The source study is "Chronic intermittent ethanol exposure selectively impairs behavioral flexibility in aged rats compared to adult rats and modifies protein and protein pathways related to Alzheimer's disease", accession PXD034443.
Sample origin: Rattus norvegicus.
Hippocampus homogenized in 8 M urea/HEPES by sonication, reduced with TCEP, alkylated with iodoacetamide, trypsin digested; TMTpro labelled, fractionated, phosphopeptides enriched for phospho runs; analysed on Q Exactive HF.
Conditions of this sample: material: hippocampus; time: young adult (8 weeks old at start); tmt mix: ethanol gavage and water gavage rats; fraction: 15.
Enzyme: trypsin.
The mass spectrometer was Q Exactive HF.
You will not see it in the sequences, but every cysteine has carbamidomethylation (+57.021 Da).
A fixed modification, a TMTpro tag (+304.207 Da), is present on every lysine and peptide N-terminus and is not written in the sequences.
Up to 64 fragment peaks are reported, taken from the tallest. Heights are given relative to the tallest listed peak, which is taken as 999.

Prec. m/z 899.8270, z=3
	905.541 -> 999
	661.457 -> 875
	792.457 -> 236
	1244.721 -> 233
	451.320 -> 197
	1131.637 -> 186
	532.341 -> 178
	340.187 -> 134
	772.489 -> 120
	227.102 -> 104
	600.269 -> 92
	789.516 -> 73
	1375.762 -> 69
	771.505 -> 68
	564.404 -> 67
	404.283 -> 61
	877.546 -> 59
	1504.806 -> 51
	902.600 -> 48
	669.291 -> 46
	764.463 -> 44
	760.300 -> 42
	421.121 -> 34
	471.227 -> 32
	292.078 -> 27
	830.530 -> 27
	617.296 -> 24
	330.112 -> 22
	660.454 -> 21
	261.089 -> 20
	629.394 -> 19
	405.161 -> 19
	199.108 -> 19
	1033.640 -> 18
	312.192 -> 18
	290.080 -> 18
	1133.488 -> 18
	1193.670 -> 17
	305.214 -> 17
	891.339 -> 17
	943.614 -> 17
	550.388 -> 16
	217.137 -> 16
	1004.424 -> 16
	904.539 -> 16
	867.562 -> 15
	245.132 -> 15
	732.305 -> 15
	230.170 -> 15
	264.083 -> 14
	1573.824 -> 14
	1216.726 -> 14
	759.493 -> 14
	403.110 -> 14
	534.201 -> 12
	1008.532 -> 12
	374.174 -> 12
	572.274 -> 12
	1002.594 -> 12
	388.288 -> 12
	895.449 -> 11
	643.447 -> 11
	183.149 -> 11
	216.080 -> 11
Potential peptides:
1. VQPYLPELMECMLQPLK: 99%
Mass error: -0.3 ppm | Explained intensity: 91% | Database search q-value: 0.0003
Fragment ions:
- 451.32: y1+
- 564.40: y2+
- 661.46: y3+
- 789.52: y4+
- 902.60: y5+
- 1033.64: y6+
- 1193.67: y7+
- 404.28: b1+
- 532.34: b2+
- 629.39: b3+
- 792.46: b4+
- 905.54: b5+
- 1002.59: b6+
- 1131.64: b7+
- 1244.72: b8+
- 1375.76: b9+
- 1504.81: b10+
- 643.45: y3-H2O+
- 771.51: y4-H2O+
- 772.49: y4-NH3+
- 764.46: a4+
- 877.55: a5+
- 1216.73: a8+
- 199.11: internal PE-CO
- 217.14: internal LM-CO
- 227.10: internal PE
- 245.13: internal LM
- 261.09: internal ME
- 264.08: internal CM-CO
- 290.08: internal EC
- 292.08: internal CM
- 340.19: internal LPE
- 374.17: internal ELM
- 403.11: internal MEC-H2O
- 405.16: internal CML
- 421.12: internal MEC
- 471.23: internal PELM
- 600.27: internal PELME
- 760.30: internal PELMEC
- 305.21: tag ion